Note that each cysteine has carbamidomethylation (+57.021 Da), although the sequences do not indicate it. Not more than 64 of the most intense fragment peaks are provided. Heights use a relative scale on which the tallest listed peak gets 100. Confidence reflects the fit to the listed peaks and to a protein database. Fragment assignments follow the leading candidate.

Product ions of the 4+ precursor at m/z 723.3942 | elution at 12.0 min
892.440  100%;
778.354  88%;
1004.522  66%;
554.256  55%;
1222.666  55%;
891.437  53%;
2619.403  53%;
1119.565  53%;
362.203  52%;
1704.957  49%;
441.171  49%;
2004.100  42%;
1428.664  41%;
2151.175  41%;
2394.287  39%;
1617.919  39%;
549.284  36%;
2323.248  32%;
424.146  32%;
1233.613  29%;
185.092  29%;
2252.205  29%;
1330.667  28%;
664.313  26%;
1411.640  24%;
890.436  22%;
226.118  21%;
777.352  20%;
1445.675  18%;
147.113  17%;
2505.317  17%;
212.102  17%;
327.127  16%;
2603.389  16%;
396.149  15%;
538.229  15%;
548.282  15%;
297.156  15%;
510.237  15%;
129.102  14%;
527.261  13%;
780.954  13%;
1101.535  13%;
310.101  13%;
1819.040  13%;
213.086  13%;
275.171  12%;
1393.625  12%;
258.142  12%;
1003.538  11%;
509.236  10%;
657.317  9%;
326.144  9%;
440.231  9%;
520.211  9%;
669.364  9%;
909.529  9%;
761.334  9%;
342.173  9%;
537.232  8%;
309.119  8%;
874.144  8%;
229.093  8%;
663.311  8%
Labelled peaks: 1222.67 -> y11+, 780.95 -> y14++ +PLK, 1617.92 -> y15+ +G, 1704.96 -> y16+ +S, 909.53 -> y17++ +L, 2004.10 -> y19+ +GE, 2151.18 -> y20+ +F, 2252.21 -> y21+ +T, 2323.25 -> y22+ +A, 2394.29 -> y23+ +A, 1330.67 -> b14+, 2619.40 -> b26+, 2505.32 -> y24-NH3+, 297.16 -> internal PQA
Peptide matches: {"ASLPQAATFGELSGPLKPGSPYRPPVPR": "probable"}
Chemical formula: C132H208N36O37; Mass error: -0.8 ppm; Explained intensity: 28%; Bond coverage: 11 of 27; Precursor neutral mass: 2889.548 Da; Residues the ladder does not order: A1-Q5, G10-E11, P15-K17, P18-V26, P27-R28

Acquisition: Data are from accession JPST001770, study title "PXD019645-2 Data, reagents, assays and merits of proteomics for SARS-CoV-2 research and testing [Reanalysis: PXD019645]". Proteolysis: trypsin. Spectrometer: Orbitrap Fusion Lumos.